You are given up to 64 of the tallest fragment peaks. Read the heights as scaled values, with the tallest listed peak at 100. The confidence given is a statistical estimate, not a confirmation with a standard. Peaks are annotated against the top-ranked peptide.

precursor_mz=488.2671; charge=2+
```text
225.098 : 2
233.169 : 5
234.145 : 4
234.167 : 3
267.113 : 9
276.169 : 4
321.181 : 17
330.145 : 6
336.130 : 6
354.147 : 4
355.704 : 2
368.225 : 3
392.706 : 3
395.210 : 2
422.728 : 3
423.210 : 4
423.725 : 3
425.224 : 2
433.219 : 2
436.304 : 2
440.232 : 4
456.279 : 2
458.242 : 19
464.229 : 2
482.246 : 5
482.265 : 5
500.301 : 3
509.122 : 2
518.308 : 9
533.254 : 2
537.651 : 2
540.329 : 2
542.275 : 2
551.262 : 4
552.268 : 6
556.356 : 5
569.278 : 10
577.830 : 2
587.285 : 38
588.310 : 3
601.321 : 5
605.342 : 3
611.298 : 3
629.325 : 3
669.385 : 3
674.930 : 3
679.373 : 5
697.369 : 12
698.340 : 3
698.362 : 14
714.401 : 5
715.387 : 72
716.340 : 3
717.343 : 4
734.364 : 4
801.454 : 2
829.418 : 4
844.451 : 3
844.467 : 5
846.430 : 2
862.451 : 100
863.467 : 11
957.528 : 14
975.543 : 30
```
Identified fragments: y2 234.145; y3 321.181; y4 458.242; y5 587.285; y6 715.387; y7 862.451; b4 518.308; y4-H2O 440.232; y5-H2O 569.278; y6-H2O 697.369; y6-NH3 698.362; y7-H2O 844.451; y7-H2O++ 422.728; a2 233.169; precursor 975.543; internal-EH 267.113; internal-EHS 354.147; internal-KEH 395.210; internal-FKEH 542.275
ID: IFKEHSSK
Confidence in the match: 99%
Could also be: nothing close
Modified residues: none
Molecular formula: C44H70N12O13
Mass error: +1.1 ppm
Share of listed intensity explained: 68%
Bond coverage: 6 of 7
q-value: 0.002
Observed mass: 974.520 Da

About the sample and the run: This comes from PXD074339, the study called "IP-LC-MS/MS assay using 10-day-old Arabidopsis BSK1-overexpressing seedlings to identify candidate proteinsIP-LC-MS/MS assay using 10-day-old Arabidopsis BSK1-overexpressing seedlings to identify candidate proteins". Source species: Arabidopsis thaliana. Sample details: material: seedlings; time: 10 days; extract: anti-GFP immunoprecipitation. Enzyme: trypsin. MS2 spectra: CID, acquired on timsTOF Pro.